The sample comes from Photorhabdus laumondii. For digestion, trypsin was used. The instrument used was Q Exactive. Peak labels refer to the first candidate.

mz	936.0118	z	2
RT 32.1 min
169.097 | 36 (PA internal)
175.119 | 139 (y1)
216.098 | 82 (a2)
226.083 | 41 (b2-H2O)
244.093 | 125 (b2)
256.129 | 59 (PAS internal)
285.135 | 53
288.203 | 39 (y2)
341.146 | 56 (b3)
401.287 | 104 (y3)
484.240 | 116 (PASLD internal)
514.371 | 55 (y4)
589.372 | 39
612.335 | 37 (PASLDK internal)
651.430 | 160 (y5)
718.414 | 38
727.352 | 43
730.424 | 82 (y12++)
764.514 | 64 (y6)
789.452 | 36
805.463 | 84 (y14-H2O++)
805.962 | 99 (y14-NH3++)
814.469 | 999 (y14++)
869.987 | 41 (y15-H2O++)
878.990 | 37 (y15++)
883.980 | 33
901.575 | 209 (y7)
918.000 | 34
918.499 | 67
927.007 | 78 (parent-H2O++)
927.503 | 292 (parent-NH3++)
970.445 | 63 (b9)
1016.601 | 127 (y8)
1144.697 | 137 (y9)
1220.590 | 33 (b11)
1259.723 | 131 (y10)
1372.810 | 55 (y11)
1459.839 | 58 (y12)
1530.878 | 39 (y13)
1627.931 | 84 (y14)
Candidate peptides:
  NEPASLDKDHIHILLR, probability 99%
Mods: none
Molecular formula: C82H135N25O25
Precursor mass error: +1.6 ppm
Backbone bonds with an ion: 15 of 15
Protein: Inclusion body protein (GPY51_18700, A0A6L9JSY0)
Neutral mass: 1870.009 Da
Stretches of unproven order: none